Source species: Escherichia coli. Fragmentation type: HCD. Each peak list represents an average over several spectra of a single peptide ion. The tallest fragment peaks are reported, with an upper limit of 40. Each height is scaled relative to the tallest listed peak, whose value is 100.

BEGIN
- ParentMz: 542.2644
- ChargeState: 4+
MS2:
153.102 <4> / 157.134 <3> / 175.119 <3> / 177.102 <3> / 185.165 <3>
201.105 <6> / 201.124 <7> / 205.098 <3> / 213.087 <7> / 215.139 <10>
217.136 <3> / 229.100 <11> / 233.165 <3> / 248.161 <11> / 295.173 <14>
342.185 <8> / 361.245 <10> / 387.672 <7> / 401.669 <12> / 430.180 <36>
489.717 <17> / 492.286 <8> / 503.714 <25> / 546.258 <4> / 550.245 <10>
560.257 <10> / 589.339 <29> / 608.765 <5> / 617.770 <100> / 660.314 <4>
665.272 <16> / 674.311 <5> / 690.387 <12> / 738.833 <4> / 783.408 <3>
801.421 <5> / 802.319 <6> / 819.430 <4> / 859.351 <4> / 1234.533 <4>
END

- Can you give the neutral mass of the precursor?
  The expression (m/z − 1.00728) × 4 evaluates to 2165.028 Da.

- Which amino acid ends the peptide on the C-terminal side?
  K, that is, lysine.

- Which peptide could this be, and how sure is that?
  1. RFMDDHGFLDIETPMLTK, probability 0.99

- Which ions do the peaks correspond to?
  617.770 = b10++; 430.180 = b7++; 589.339 = y5; 503.714 = b8++; 665.272 = b5; 295.173 = y5++; 690.387 = y6; 401.669 = b6++; 229.100 = int PM; 248.161 = y2; 550.245 = b4; 215.139 = int LT; 560.257 = b9++; 361.245 = y3; 492.286 = y4; 342.185 = int PML; 201.105 = int PM-CO; 674.311 = b11++; 608.765 = b10-H2O++; 801.421 = y7-H2O; 738.833 = b12++; 819.430 = y7; 859.351 = b7; 1234.533 = b10; 205.098 = int GF; 177.102 = int GF-CO

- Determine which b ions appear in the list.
  b4, b5, b6, b7, b8, b9, b10, b11 and b12.

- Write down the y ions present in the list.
  y2, y3, y4, y5, y6 and y7.

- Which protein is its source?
  Aspartate--tRNA ligase (aspS, P21889), residues 150 to 167.

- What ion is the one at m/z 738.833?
  It is b12++ at m/z 738.833: the first 12 residues (RFMDDHGFLDIE), charge 2+.